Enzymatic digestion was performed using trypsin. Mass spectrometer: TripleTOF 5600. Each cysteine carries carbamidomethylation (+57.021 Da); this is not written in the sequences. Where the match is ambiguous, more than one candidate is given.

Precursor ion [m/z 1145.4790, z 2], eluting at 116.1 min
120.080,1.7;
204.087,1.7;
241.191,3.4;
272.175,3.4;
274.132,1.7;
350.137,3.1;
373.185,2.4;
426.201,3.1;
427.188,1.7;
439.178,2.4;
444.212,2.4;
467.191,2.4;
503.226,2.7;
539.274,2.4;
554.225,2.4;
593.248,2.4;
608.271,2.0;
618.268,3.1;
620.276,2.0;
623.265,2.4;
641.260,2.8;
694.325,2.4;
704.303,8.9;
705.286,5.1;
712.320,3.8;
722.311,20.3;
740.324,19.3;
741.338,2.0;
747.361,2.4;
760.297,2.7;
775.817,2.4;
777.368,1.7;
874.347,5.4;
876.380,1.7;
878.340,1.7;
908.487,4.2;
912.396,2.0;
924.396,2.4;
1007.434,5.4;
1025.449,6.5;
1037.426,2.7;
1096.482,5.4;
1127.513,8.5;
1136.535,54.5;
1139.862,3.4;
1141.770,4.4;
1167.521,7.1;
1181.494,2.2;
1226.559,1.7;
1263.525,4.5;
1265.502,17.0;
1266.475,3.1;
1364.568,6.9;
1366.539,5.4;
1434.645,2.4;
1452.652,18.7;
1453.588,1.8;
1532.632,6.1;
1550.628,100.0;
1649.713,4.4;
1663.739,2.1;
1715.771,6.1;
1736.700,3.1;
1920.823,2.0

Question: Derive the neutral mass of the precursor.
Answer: 2288.943 Da, found by subtracting 1.00728 from the m/z and multiplying the difference by 2.

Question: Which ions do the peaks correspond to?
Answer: y2 +PR = 272.175 | y3 +S[+79.9663] = 439.178 | y6 +SSF = 760.297 | y7 +N = 874.347 | y8 +Y = 1037.426 | y10 +PM = 1265.502 | y11 +T = 1366.539 | y12 +S = 1453.588 | y13 +P = 1550.628 | y13++ = 775.817 | y14 +V = 1649.713 | y16++ +SS = 912.396 | b4 = 467.191 | b5 +S = 554.225 | b6 +S = 641.260 | b7 +V = 740.324 | b9 +PS = 924.396 | b10 +T = 1025.449 | y10-H3PO4 = 1167.521 | y13-H3PO4 = 1452.652 | y13-H2O = 1532.632 | b7-H2O = 722.311 | b10-H2O = 1007.434 | b18-H3PO4 = 1920.823 | parent-H3PO4++ = 1096.482 | internal FDS = 350.137 | imm. F = 120.080

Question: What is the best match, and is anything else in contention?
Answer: GFFDSSVPSTPMYNSSFS[+79.9663]PR
Confidence: 0.90